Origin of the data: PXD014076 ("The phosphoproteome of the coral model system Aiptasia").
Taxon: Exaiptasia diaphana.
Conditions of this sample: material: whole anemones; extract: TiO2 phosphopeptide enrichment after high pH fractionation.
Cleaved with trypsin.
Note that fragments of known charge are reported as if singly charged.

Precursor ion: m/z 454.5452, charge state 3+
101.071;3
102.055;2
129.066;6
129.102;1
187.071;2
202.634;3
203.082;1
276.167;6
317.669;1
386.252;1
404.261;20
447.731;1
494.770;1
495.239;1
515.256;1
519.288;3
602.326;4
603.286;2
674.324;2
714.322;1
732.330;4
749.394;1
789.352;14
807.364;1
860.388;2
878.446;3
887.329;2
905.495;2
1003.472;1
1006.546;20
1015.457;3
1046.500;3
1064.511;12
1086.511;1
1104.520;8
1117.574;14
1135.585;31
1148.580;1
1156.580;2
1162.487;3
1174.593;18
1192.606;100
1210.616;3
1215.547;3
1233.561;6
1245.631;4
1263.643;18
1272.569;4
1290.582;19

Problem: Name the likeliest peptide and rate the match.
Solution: AGETRFT[Phospho]DTRK
P(correct): 0.98

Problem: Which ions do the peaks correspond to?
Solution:
a2 101.07
immonium E 102.06
b2 129.07
y1-18 129.10
GE internal 187.07
y3(2+) 202.63
y3-18 386.25
y3 404.26
b5 515.26
y4 519.29
y5-98 602.33
y6-98 749.39
b8-98 860.39
y7-98 905.50
y7 1003.47
y8-98 1006.55
y8-18 1086.51
y8 1104.52
y9-98 1135.59
y10-98 1192.61
y9-18 1215.55
y9 1233.56
y10-18 1272.57
y10 1290.58

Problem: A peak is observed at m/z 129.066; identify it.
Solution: What appears at m/z 129.066 is b2, namely the first 2 residues (AG), charge 1+.

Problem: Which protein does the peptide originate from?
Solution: Tr-type G domain-containing protein (A0A913XE96), residues 51 to 61.

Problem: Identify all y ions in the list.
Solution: y3, y4, y7, y8, y9 and y10.